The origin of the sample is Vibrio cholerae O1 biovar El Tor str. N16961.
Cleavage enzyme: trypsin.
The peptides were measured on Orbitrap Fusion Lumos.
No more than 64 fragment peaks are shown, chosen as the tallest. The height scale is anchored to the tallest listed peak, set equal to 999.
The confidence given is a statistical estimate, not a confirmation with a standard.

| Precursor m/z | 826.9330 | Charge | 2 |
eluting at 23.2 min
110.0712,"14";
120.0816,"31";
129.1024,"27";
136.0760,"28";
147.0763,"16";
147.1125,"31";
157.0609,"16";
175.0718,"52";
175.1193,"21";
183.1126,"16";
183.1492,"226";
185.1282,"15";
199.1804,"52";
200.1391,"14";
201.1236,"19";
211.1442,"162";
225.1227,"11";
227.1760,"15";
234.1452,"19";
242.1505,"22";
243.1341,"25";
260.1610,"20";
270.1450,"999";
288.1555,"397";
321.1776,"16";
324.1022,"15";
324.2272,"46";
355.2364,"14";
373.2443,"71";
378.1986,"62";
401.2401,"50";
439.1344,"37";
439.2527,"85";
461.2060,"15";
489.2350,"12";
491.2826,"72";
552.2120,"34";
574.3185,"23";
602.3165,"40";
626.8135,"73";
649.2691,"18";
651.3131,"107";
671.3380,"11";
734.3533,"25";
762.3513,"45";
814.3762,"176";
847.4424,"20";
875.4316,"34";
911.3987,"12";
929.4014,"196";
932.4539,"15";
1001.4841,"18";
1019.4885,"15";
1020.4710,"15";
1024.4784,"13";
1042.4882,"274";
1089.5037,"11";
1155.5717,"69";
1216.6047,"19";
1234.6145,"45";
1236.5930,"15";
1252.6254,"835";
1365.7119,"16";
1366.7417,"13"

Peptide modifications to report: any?
Yes, as follows: carbamidomethylation on C10.

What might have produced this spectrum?
1) SSLIPIIDYC[+57.0215]LGSSK (99%)

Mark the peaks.
129.1024 y1-H2O, 136.0760 Imm-Y, 147.0763 a2, 147.1125 y1, 157.0609 b2-H2O, 175.0718 b2, 183.1126 SL-H2O internal, 183.1492 IP-CO internal, 199.1804 LI-CO internal, 201.1236 SL internal, 211.1442 IP internal, 227.1760 LI internal, 234.1452 y2, 260.1610 a3, 270.1450 b3-H2O, 288.1555 b3, 321.1776 y3, 324.1022 YC[+57.0215] internal, 324.2272 LIP internal, 373.2443 a4, 378.1986 y4, 401.2401 b4, 439.2527 PIID internal, 491.2826 y5, 552.2120 IDYC[+57.0215] internal, 602.3165 PIIDY internal, 626.8135 y11 2+, 651.3131 y6, 762.3513 PIIDYC[+57.0215] internal, 814.3762 y7, 911.3987 y8-H2O, 929.4014 y8, 1024.4784 y9-H2O, 1042.4882 y9, 1155.5717 y10, 1234.6145 y11-H2O, 1252.6254 y11, 1365.7119 y12

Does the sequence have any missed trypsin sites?
No missed sites.